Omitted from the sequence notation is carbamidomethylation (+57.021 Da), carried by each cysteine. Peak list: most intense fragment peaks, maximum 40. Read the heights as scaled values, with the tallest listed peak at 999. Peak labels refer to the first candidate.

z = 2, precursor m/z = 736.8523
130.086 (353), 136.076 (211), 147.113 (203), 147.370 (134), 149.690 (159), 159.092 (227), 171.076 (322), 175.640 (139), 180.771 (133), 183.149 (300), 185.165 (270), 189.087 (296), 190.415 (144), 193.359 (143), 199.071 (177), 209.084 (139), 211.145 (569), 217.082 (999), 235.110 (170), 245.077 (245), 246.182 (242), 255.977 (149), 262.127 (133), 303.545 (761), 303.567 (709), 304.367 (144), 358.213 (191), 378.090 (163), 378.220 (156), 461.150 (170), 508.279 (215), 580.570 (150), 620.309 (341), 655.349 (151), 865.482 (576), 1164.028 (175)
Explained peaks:
ion	m/z
b2	217.082
y7	865.482
y1-17	130.086
y10-17^2	620.309
a2	189.087
y2	246.182
y4	508.279
y1	147.113
internal FPL	358.213
b2-18	199.071
b4	461.150
y5	655.349
Matches: {"TDEDFPLFFDVK": "almost certain, 99%"}
Modified residues: none
Precursor mass error: +2.0 ppm
Matched intensity: 40%
Bond coverage: 7 of 11
From protein: Prothrombin (F2, F7BFJ1)
Organism: Equus caballus
Measured neutral mass: 1471.690 Da
Cleavage: one end was not made by the enzyme
Stretches of unproven order: T1-D2, E3-D4, P6-L7, F9-D10

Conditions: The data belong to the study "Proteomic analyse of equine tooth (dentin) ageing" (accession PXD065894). The sample was obtained from Equus caballus. Experimental condition: material: dentin. Protease for the digest: trypsin. Spectra were acquired on Q Exactive HF.